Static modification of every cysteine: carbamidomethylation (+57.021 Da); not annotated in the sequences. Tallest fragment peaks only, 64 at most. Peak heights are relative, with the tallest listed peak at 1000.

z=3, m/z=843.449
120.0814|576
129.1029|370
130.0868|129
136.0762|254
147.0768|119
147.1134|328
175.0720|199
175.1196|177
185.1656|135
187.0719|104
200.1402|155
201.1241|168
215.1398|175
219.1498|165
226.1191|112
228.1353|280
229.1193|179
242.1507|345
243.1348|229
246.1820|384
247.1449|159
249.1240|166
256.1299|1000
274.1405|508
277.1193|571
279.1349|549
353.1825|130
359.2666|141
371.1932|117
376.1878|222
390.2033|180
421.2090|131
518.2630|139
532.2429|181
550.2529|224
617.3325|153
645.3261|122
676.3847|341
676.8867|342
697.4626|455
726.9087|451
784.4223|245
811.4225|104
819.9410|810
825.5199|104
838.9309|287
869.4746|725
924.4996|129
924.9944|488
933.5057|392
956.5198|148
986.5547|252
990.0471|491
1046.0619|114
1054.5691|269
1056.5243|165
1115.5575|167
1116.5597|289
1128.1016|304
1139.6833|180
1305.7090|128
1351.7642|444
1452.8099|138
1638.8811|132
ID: SSVFELQVADTPDGEKQPQLIVK
Probability correct: 99%
Modified residues: none
Chemical formula: C112H182N28O38
Intensity explained: 82%
Bond coverage: 16 of 22
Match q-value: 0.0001
Residues the ladder does not order: P12-D13, G14-K16, P18-L20
Marked peaks:
120.0814|576 F immonium
129.1029|370 y_1-H2O
130.0868|129 y_1-NH3
136.0762|254 none
147.0768|119 a_2
147.1134|328 y_1
175.0720|199 b_2
175.1196|177 none
185.1656|135 none
187.0719|104 int. AD
200.1402|155 int. QV-CO
201.1241|168 none
215.1398|175 int. EL-CO
219.1498|165 int. VF-CO
226.1191|112 int. QP
228.1353|280 int. QV
229.1193|179 none
242.1507|345 int. LQ
243.1348|229 int. EL
246.1820|384 y_2
247.1449|159 int. VF
249.1240|166 int. FE-CO
256.1299|1000 b_3-H2O
274.1405|508 b_3
277.1193|571 int. FE
279.1349|549 none
353.1825|130 int. ELQ-H2O
359.2666|141 y_3
371.1932|117 int. ELQ
376.1878|222 int. VFE
390.2033|180 int. FEL
421.2090|131 b_4
518.2630|139 int. FELQ
532.2429|181 b_5-H2O
550.2529|224 b_5
617.3325|153 none
645.3261|122 b_6-H2O
676.3847|341 y_12++
676.8867|342 y_12++ 13C
697.4626|455 y_6
726.9087|451 y_13++
784.4223|245 y_14++
811.4225|104 y_15-NH3++
819.9410|810 y_15++
825.5199|104 y_7
838.9309|287 none
869.4746|725 y_16++
924.4996|129 y_17-H2O++
924.9944|488 y_17-NH3++
933.5057|392 y_17++
956.5198|148 none
986.5547|252 none
990.0471|491 y_18++
1046.0619|114 y_19-NH3++
1054.5691|269 y_19++
1056.5243|165 none
1115.5575|167 none
1116.5597|289 none
1128.1016|304 y_20++
1139.6833|180 y_10
1305.7090|128 none
1351.7642|444 y_12
1452.8099|138 y_13
1638.8811|132 y_15

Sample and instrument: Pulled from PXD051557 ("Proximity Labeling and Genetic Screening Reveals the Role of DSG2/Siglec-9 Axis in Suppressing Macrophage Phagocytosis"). Origin (species): Homo sapiens. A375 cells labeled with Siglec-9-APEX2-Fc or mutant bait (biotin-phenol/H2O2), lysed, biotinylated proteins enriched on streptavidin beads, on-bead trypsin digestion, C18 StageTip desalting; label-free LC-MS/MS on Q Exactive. The sample: strain: A375 melanoma cell line; material: cells; extract: streptavidin enrichment of biotinylated proteins. Protein digestion was performed with trypsin. Precursors were fragmented using HCD; instrument: Q Exactive.